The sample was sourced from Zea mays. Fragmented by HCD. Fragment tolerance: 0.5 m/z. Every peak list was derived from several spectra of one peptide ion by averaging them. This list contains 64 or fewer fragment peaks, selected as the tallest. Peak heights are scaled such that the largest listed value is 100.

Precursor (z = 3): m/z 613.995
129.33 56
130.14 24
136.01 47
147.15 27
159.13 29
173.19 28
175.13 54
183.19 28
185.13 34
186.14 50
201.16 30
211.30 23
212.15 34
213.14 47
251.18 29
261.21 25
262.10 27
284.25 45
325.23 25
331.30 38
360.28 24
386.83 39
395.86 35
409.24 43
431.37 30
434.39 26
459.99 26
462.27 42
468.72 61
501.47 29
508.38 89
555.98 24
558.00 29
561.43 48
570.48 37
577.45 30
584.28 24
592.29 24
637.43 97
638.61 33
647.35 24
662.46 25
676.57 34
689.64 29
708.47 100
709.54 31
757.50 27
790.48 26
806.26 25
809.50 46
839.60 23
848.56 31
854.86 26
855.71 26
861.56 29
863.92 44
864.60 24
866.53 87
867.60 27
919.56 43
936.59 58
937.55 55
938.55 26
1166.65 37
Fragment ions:
y1 175.13
y2 262.10
y3 409.24
y4 508.38
y5 637.43
y6 708.47
y7 809.50
y8 866.53
y11 1166.65
y11^2 584.28
y16^2 863.92
b2 211.30
b3 325.23
b7-H2O 757.50
b11-H2O^2 558.00
a2 183.19
y5 isotope 638.61
y6 isotope 709.54
y8 isotope 867.60
Candidate: IPNLHVTQAGTAEVFSR, probability 0.99
Modified residues: none
Matched intensity: 36%
Order taken from the database: L4-V6, T7-A9